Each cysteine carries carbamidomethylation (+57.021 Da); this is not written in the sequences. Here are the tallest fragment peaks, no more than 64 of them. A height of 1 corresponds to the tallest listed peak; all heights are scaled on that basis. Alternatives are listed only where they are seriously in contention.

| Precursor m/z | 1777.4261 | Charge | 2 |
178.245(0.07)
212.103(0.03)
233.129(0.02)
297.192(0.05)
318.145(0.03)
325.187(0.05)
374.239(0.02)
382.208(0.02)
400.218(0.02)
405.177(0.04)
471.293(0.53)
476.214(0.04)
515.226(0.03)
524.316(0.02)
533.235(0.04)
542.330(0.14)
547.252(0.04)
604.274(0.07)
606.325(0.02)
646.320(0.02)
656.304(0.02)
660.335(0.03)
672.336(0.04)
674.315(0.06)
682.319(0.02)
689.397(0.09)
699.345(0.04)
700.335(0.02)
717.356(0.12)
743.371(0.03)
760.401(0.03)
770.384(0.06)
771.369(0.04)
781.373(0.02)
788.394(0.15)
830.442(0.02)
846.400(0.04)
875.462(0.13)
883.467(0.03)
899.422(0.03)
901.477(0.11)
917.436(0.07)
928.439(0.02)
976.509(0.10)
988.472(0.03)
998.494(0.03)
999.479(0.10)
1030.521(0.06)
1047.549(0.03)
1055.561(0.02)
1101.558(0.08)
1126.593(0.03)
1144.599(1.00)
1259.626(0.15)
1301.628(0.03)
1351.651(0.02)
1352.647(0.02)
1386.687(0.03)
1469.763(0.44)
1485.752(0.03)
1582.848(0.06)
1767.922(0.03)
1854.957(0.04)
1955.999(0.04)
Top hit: AIGPYSQAIEAN[Deamidated]GLVITSGQLPIDPATGEFAPGGIK
Certainty: probable
PTMs: deamidation on N12; Matched intensity: 80%; Neutral mass: 3552.838 Da; Order not shown by the fragments: A1-Q7, N12-L14, G19-Q20, P22-I23, G28-E29, G33-K36
Fragment annotation: 1144.599 [y12] | 471.293 [y5] | 1469.763 [y15] | 1259.626 [y13] | 788.394 [b8] | 542.330 [y6] | 875.462 [y9] | 717.356 [b7] | 901.477 [b9] | 976.509 [y10] | 689.397 [y7] | 1101.558 [b11] | 1582.848 [y16] | 1030.521 [b10] | 770.384 [b8-H2O] | 325.187 [int PGGI] | 699.345 [b7-H2O] | 1955.999 [y20] | 405.177 [int GPYS] | 771.369 [b8-NH3] | 547.252 [int PYSQA] | 476.214 [int PYSQ] | 1854.957 [y19] | 1767.922 [y18] | 318.145 [int GPY] | 1485.752 [b15] | 1386.687 [b14] | 660.335 [int PYSQAI] | 212.103 [int PGG] | 883.467 [b9-H2O] | 1126.593 [y12-H2O] | 1047.549 [y11] | 760.401 [a8] | 400.218 [int SQAI] | 374.239 [y4] | 700.335 [b7-NH3]

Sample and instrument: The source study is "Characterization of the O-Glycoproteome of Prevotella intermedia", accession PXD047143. The sample was sourced from Prevotella intermedia ATCC 25611 = DSM 20706. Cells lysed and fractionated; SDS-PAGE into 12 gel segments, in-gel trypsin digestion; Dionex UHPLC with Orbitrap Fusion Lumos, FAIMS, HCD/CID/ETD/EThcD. Recorded for this sample: strain: ATCC 25611. Proteins were digested with trypsin. Instrument of acquisition: Orbitrap Fusion Lumos.